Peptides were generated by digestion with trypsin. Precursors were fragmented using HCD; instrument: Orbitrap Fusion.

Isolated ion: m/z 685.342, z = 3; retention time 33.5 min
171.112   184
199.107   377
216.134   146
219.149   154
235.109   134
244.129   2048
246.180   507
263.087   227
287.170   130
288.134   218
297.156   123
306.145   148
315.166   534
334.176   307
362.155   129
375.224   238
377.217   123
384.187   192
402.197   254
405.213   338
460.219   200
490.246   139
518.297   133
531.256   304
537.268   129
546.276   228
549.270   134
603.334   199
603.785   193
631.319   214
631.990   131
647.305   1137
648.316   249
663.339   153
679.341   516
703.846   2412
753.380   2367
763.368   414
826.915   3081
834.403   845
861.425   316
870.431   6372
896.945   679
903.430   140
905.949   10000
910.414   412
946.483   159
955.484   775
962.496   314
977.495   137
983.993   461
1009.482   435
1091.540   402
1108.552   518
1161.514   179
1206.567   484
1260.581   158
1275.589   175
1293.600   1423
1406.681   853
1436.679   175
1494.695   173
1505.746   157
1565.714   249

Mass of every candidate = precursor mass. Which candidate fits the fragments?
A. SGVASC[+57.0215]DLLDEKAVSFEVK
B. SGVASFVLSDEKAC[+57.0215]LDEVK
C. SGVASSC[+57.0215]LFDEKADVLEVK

Answer: B
Matched b and y ions stand at 12 for A, 26 for B and 10 for C.

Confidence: 0.99
Peak identities: y2 = 246.180, y3 = 375.224, y4 = 490.246, y5 = 603.334, y6 = 763.368, y7 = 834.403, y8 = 962.496, y9 = 1091.540, y9++ = 546.276, y10 = 1206.567, y10++ = 603.785, y11 = 1293.600, y11++ = 647.305, y12 = 1406.681, y12++ = 703.846, y13 = 1505.746, y13++ = 753.380, y14++ = 826.915, y15++ = 870.431, y16++ = 905.949, y17++ = 955.484, y18++ = 983.993, b3 = 244.129, b4 = 315.166, b5 = 402.197, b6 = 549.270, y9-H2O++ = 537.268, y11-H2O = 1275.589, y15-H2O++ = 861.425, y16-H2O++ = 896.945, y17-H2O++ = 946.483, b4-H2O = 297.156, b5-H2O = 384.187, b6-H2O = 531.256, a3 = 216.134, a4 = 287.170, parent-H2O+++ = 679.341, internal VA = 171.112, internal SF = 235.109, internal ASF-H2O = 288.134, internal ASF = 306.145, internal SFV = 334.176, internal VASF = 405.213